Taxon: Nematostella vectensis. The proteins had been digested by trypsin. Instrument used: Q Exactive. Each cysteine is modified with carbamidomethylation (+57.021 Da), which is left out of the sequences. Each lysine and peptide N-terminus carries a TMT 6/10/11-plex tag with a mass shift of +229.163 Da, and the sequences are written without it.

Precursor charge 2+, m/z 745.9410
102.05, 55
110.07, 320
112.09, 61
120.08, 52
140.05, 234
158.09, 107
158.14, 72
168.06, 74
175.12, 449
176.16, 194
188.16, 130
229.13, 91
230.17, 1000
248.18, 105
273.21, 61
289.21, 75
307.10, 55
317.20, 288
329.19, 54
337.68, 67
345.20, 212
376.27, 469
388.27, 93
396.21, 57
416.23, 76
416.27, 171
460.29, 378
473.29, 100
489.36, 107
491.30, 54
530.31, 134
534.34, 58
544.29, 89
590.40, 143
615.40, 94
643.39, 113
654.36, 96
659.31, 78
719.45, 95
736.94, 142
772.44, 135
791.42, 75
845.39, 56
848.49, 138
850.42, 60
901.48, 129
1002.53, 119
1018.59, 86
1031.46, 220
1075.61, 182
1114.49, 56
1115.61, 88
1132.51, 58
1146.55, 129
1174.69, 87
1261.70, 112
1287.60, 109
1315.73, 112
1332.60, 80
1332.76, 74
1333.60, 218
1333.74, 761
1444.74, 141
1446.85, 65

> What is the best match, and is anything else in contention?
SVGGIEETLK
Confidence: firm
Could also be: none close

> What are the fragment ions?
102.05 imm(E)
230.17 cleaved tag
289.21 a1
317.20 b1
376.27 y1
388.27 a2
416.23 y5-17^2
416.27 b2
473.29 b3
489.36 y2
530.31 b4
590.40 y3
615.40 a5
643.39 b5
719.45 y4
736.94 parent-18^2
772.44 b6
848.49 y5
901.48 b7
1002.53 b8
1018.59 y7
1075.61 y8
1115.61 b9
1174.69 y9

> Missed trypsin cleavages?
No missed sites.